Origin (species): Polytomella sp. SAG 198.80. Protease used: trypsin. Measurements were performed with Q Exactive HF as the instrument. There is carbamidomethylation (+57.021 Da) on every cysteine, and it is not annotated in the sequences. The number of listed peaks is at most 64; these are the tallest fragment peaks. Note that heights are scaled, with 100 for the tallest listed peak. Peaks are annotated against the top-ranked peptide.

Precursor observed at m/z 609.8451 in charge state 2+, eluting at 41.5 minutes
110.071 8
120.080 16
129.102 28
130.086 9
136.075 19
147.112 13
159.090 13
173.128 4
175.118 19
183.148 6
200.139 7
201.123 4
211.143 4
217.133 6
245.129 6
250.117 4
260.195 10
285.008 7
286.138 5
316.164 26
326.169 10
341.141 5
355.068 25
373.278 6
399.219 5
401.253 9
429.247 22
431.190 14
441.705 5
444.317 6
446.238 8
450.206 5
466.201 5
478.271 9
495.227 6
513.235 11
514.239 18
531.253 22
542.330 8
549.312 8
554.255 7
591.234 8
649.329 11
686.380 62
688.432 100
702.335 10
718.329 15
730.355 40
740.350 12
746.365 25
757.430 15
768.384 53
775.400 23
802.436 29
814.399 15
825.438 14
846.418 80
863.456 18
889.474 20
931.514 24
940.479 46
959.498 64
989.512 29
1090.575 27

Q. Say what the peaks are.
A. y(1) (147.11); y(2) (260.20); y(3) (373.28); y(4) (444.32); y(6) (688.43); y(9) (1090.58); b(4) (531.25); b(7) (846.42); b(8) (959.50); y(1)-H2O (129.10); y(1)-NH3 (130.09); b(4)-H2O (513.24); int(PFA) (316.16); int(PFAI) (429.25); int(DPFA) (431.19); int(PFAII) (542.33); imm(F) (120.08); imm(W) (159.09)

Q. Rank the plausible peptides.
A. KTWDPFAIIK [0.99]

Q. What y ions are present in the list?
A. y1, y2, y3, y4, y6 and y9.